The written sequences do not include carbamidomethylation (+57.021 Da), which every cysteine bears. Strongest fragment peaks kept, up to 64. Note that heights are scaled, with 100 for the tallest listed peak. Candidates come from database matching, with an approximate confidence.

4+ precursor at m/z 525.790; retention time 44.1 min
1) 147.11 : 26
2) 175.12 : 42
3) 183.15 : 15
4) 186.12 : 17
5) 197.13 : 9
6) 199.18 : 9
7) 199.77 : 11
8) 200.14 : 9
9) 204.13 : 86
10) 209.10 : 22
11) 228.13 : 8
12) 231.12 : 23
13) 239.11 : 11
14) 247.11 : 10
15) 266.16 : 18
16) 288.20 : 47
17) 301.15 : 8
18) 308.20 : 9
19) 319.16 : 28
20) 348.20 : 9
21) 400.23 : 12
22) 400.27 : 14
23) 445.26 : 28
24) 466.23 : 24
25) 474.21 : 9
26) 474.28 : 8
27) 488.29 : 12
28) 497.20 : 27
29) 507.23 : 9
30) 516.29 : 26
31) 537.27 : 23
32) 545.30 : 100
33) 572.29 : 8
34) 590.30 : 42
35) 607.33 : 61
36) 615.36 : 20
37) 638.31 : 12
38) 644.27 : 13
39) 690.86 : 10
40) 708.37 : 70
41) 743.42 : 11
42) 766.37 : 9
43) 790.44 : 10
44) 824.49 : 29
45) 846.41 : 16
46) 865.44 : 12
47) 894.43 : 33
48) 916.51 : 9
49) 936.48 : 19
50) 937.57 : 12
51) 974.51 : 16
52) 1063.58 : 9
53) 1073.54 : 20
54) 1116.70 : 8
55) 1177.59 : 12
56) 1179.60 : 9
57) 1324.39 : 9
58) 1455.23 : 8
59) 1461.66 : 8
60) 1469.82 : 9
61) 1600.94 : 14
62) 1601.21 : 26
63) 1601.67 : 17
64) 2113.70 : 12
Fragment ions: 147.11 = y1; 186.12 = y2-H2O; 204.13 = y2; 266.16 = b2; 301.15 = y3-H2O; 308.20 = int IPP; 319.16 = y3; 348.20 = b3-NH3; 400.23 = b7-H2O^2; 445.26 = int PPIH; 466.23 = y4; 488.29 = b13^3; 516.29 = int PPIHA; 537.27 = y5; 590.30 = b5-NH3; 607.33 = b5; 615.36 = int PPIHAV; 638.31 = y6; 690.86 = y13^2; 766.37 = y7; 865.44 = y8; 936.48 = y9; 1073.54 = y10
Suggested sequence: KHVQNIPPIHAVQTAFDGK
Est. probability: 0.99
Calculated monoisotopic mass: 2099.1276 Da; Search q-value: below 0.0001; Stretches of unproven order: K1-H2, V3-N5, P7-I9

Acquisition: The sample derives from Schistosoma mansoni. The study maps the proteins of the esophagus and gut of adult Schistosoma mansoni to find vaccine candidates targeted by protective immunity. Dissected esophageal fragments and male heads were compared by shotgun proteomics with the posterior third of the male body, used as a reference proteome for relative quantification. Sample details: material: esophageal fragment; time: adult, 45 days after mouse infection. The digestion used trypsin.